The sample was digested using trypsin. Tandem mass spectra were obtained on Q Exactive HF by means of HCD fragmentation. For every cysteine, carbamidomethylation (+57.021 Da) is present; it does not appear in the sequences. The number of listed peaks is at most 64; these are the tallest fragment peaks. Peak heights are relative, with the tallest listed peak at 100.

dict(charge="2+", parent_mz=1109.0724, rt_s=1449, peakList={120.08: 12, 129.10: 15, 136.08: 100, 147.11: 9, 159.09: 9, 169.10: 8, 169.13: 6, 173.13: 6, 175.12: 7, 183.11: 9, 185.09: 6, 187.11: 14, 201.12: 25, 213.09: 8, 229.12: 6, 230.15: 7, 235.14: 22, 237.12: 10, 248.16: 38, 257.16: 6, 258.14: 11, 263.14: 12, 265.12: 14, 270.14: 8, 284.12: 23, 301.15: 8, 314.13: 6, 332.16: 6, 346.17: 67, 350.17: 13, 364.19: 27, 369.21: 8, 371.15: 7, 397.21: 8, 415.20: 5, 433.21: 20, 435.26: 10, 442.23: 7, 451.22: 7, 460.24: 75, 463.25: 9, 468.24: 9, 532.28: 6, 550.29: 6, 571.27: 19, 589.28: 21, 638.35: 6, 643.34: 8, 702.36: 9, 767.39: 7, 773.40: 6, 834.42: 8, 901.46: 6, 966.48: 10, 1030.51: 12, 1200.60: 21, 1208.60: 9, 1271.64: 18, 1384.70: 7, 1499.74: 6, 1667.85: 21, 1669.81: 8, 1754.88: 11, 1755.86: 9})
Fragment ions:
147.11  y1 +K
248.16  y2 +T
460.24  y4 +PD
589.28  y5 +E
702.36  y6 +I
773.40  y7 +A
901.46  y8 +Q
1030.51  y9 +E
1200.60  y11 +GL
1271.64  y12 +A
1499.74  y14 +DL
1667.85  y16 +PA
834.42  y16++
1754.88  y17 +S
201.12  b2 +VT
364.19  b3 +Y
463.25  b4 +V
550.29  b5 +S
129.10  y1-H2O
230.15  y2-H2O
442.23  y4-H2O
571.27  y5-H2O
183.11  b2-H2O
346.17  b3-H2O
532.28  b5-H2O
173.13  a2
435.26  a4
169.10  int. PA
185.09  int. SP
187.11  int. VS
213.09  int. PD
229.12  int. DL
235.14  int. YV-CO
237.12  int. TY-CO
263.14  int. YV
265.12  int. TY
284.12  int. PAD
314.13  int. PDT
332.16  int. YVS-H2O
350.17  int. YVS
371.15  int. SPAD
397.21  int. PADL
451.22  int. TYVS
468.24  int. PADLA
136.08  imm Y
Potential peptides: {"VTYVSPADLAGLEQAIEPDTK": "90%"}
PTMs: none; Formula: C98H157N23O35; Error: +4.1 ppm; Explained intensity: 82%; Bond coverage: 15 of 20; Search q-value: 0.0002; Neutral mass: 2216.130 Da; Stretches of unproven order: V1-T2, P6-A7, D8-L9, G11-L12, P18-D19